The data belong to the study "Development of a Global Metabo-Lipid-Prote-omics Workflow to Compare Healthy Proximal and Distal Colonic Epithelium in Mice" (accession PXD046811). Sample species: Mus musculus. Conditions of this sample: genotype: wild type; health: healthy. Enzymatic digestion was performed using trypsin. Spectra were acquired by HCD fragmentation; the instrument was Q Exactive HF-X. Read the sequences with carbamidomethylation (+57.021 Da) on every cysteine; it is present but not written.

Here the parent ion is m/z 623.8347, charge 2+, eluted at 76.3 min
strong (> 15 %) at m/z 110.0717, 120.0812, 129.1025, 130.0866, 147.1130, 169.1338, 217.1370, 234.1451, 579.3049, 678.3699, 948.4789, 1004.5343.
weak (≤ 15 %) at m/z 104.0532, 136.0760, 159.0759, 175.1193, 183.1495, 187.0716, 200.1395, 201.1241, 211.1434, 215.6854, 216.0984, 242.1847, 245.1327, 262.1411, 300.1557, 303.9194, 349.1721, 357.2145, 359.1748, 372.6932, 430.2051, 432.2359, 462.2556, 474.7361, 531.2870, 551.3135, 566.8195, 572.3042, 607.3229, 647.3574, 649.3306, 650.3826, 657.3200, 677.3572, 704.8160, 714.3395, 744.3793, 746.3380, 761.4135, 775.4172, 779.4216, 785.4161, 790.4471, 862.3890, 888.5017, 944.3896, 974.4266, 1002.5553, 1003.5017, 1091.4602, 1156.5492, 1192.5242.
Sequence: LMNIQQQLMK - 0.99
Mods: none | Monoisotopic mass: 1245.6573 Da | Mass error: -2.0 ppm | Intensity explained: 31% | Species: Mus musculus | Observed mass: 1245.655 Da | Residues whose order the peaks leave open: L1-M2, Q6-M9
Peak identities: 147.1130 (y1) | 647.3574 (y5) | 775.4172 (y6) | 888.5017 (y7) | 245.1327 (b2) | 359.1748 (b3) | 129.1025 (y1-H2O) | 130.0866 (y1-NH3) | 217.1370 (a2) | 104.0532 (immonium M)
Probable second peptide in the scan: AGSLKDPLLDDHGDFIR, 3+, precursor 623.66. Ions: 175.1193 (y1) | 216.0984 (b3) | 572.3042 (b6) | 607.3229 (y5) | 744.3793 (y6)